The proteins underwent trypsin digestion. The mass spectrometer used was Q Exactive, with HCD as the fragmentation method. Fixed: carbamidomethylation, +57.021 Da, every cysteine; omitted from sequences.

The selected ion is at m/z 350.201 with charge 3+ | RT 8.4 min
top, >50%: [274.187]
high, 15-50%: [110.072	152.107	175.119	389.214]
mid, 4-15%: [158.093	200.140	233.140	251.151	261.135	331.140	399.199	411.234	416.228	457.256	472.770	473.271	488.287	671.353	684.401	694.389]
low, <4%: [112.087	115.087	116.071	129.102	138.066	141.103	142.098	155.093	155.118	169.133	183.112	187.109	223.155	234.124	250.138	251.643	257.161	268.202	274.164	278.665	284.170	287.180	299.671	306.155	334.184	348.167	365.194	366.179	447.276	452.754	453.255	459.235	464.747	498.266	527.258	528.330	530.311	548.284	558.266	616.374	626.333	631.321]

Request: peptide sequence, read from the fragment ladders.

The precursor at m/z 350.201 with charge 3+ has a neutral mass of 1047.581 Da.

From a start of water plus a proton (19.018), the y ions read from the C-terminal end:
y1 175.119: +156.101 = R
y2 274.187: +99.068 = V
y3 389.214: +115.027 = D
y4 488.287: +99.073 = V
y? 684.401: +196.114 = a gap, perhaps P + V
MH+ - last y ion: 364.19 = a stretch of undetermined residues

So far the sequence reads [364.19][196.114]VDVR, with masses in place of the unread parts.

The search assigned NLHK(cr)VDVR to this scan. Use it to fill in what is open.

The gap of 364.19 is NLH, calculated 364.186.
The gap of 196.114 is K(cr), calculated 196.121.
Whole peptide: calculated 1047.583 Da, measured 1047.581.

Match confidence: confident, 99%
Ion assignments: y2 = 274.19, imm H = 110.07, y1 = 175.12, y3 = 389.21, y5 = 684.40, internal LH = 251.15, y4 = 488.29, a2 = 200.14, y6^2 = 411.23, y1-17 = 158.09, internal LH-28 = 223.16, y2-17 = 257.16, internal HK(cr)VD = 548.28, b3-17 = 348.17, imm R-17 = 112.09, internal HK(cr) = 334.18, b3 = 365.19